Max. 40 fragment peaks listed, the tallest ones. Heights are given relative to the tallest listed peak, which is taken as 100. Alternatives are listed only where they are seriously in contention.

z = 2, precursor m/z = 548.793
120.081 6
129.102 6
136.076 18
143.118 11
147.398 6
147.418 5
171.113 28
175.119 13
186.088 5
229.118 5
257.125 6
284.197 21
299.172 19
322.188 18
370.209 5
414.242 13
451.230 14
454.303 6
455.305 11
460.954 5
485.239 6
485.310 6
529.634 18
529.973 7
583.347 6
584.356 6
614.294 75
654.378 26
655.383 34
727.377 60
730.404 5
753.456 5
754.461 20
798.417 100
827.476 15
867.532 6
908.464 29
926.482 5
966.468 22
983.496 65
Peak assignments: 175.119: y(1)+ +R, 322.188: y(2)+ +F, 451.230: y(3)+ +E, 614.294: y(4)+ +Y, 727.377: y(5)+ +L, 798.417: y(6)+ +A, 926.482: y(7)+ +Q, 983.496: y(8)+ +G, 171.113: b(2)+ +LG, 299.172: b(3)+ +Q, 370.209: b(4)+ +A, 908.464: y(7)-H2O+, 966.468: y(8)-NH3+, 143.118: a(2)+, 186.088: internal GQ, 257.125: internal GQA, 120.081: imm(F), 136.076: imm(Y)
Candidates, best first:
1. LGQALYEFR, 0.99
Formula: C51H77N13O14; Monoisotopic mass: 1095.5713 Da; Bond coverage: 8 of 8; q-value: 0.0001; Observed mass: 1095.571 Da

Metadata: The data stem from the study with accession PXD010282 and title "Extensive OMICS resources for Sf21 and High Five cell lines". Species listed for the study: Spodoptera frugiperda and Trichoplusia ni. The sample: strain: High Five; material: cells; extract: tryptic peptides, high pH reversed-phase prefractionated; method: MaxQuant Andromeda peak list, HCD FTMS. Digestion was done with trypsin. Charge deconvolution was applied to those fragments whose charge was readable.